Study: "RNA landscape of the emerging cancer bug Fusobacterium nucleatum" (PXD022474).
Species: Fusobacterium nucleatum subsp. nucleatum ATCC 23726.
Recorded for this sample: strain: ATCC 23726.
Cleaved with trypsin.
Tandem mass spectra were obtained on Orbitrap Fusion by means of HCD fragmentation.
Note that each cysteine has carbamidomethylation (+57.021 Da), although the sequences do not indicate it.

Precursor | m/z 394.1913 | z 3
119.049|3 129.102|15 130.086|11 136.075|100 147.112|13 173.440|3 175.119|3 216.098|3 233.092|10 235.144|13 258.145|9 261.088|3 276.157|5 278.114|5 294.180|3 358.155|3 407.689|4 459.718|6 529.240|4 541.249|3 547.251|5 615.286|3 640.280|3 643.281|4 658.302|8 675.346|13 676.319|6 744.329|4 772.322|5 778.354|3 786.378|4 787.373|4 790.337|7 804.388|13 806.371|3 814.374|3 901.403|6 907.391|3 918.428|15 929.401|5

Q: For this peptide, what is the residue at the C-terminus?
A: Lysine, symbol K.

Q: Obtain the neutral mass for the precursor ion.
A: With 1.00728 as the proton mass, (m/z − 1.00728) × 3 = 1179.552 Da.

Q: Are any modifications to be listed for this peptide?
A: No reportable modification.

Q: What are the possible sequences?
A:
1. VYNENREEK	0.99

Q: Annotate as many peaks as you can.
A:
m/z 129.102: y1-H2O
m/z 130.086: y1-NH3
m/z 136.075: Imm-Y
m/z 147.112: y1
m/z 235.144: a2
m/z 258.145: y2-H2O
m/z 276.157: y2
m/z 278.114: internal YN
m/z 459.718: y7²⁺
m/z 529.240: internal ENRE
m/z 541.249: y8²⁺
m/z 675.346: y5
m/z 786.378: y6-H2O
m/z 787.373: y6-NH3
m/z 804.388: y6
m/z 901.403: y7-NH3
m/z 918.428: y7

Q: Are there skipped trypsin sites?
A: 1 left uncut: after R6.

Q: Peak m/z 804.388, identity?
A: The m/z 804.388 peak is y6, meaning the last 6 residues (ENREEK), charge 1+.

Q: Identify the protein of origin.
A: 2-hydroxyglutaryl-CoA dehydratase D-component (hgdB, D5RC19), residues 169 to 177.